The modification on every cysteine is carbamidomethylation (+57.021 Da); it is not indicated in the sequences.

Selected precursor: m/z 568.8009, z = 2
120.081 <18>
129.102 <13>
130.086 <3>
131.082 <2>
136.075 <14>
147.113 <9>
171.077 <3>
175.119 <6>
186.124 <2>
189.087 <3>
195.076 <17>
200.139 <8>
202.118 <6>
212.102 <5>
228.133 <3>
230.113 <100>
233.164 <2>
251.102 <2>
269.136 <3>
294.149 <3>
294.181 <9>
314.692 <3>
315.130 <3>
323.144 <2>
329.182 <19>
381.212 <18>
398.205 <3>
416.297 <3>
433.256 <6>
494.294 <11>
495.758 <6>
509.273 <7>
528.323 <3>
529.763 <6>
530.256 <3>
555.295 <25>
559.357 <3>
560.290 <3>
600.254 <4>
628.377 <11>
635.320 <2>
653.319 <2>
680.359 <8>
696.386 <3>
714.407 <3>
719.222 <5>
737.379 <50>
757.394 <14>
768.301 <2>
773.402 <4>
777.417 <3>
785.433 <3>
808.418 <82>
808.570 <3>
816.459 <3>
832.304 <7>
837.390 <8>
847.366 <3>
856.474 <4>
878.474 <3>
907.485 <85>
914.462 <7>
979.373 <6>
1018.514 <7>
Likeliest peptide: TQVAGGQ[Deamidated]LSFK
Confidence: 99%
PTMs: deamidation on Q7
Error: -0.1 ppm
Bond coverage: 8 of 10
Source protein: Ran GTPase-activating protein 1 (RANGAP1, P46060)
Protein's organism: Homo sapiens
Observed mass: 1135.587 Da
Order taken from the database: T1-Q2, G6-Q7
Ions assigned: 120.081 imm(F), 129.102 y1-H2O, 130.086 y1-NH3, 147.113 y1, 200.139 int(QV-CO), 202.118 a2, 212.102 b2-H2O, 228.133 int(QV), 230.113 b2, 294.181 y2, 315.130 int(AGGQ[Deamidated]), 329.182 b3, 381.212 y3, 494.294 y4, 509.273 y10-H2O++, 560.290 parent-NH3++, 680.359 y6, 737.379 y7, 808.418 y8, 907.485 y9, 1018.514 y10-NH3

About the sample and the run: organism=Homo sapiens. The sample: run type: fraction series; strain: HEK293; material: cells; fraction: 18. The sample was digested using trypsin. Ions fragmented via HCD.